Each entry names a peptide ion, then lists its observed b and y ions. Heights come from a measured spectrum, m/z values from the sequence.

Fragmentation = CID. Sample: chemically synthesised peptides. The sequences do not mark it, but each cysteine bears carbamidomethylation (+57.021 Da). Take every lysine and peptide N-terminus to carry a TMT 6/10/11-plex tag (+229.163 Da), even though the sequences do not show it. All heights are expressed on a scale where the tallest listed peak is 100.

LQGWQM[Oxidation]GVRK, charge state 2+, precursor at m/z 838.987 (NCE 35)
{376.276, 100}(y1) {471.313, 63}(b2) {1334.720, 63}(y9)
{343.254, 62}(b1) {688.467, 57}(y4) {714.414, 56}(b4)
{1301.699, 53}(b9) {667.864, 48}(y9 2+) {1206.661, 37}(y8)
{532.377, 29}(y2) {651.353, 26}(b9 2+) {963.561, 26}(y6)
{528.334, 25}(b3) {842.472, 12}(b5) {989.508, 11}(b6)
{1145.598, 11}(b8) {1149.640, 10}(y7) {1046.529, 9}(b7)
{603.834, 8}(y8 2+) {631.445, 7}(y3) {482.284, 3}(y6 2+)

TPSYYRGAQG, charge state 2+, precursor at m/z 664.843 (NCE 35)
{998.469, 100}(y9) {331.218, 31}(b1) {627.327, 20}(b9 2+)
{499.269, 19}(b6 2+) {678.366, 7}(b4) {841.429, 7}(b5)
{651.321, 4}(y6) {332.156, 3}(y4) {515.303, 3}(b3)
{563.298, 3}(b8 2+) {814.384, 3}(y7) {901.416, 3}(y8)
{488.258, 2}(y5) {527.780, 1}(b7 2+) {997.530, 1}(b6)
{1125.589, 1}(b8)

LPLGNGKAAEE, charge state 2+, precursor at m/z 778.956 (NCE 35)
{1214.658, 100}(y10) {705.429, 66}(b10 2+) {343.254, 47}(b1)
{640.908, 19}(b9 2+) {607.833, 18}(y10 2+) {1004.521, 15}(y8)
{605.390, 13}(b8 2+) {569.871, 8}(b7 2+) {833.457, 8}(y6)
{553.391, 6}(b3) {947.500, 5}(y7) {724.456, 4}(b5)
{610.413, 3}(b4) {1117.605, 3}(y9) {440.307, 2}(b2)
{502.764, 2}(y8 2+)

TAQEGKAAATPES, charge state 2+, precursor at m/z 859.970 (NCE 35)
{694.401, 100}(b10 2+) {807.449, 47}(b12 2+) {643.877, 33}(b9 2+)
{608.359, 24}(b8 2+) {659.356, 10}(b4) {572.840, 9}(b7 2+)
{537.321, 7}(b6 2+) {1060.584, 7}(y9) {1387.795, 7}(b10)
{1388.722, 6}(y12) {1286.747, 5}(b9) {332.145, 4}(y3)
{1215.710, 4}(b8) {530.314, 3}(b3) {716.378, 3}(b5)
{1073.635, 3}(b6) {1144.673, 3}(b7) {1189.626, 3}(y10)
{331.218, 2}(b1) {742.927, 2}(b11 2+) {402.255, 1}(b2)
{433.193, 1}(y4) {595.317, 1}(y10 2+) {1003.562, 1}(y8)
{1317.685, 1}(y11)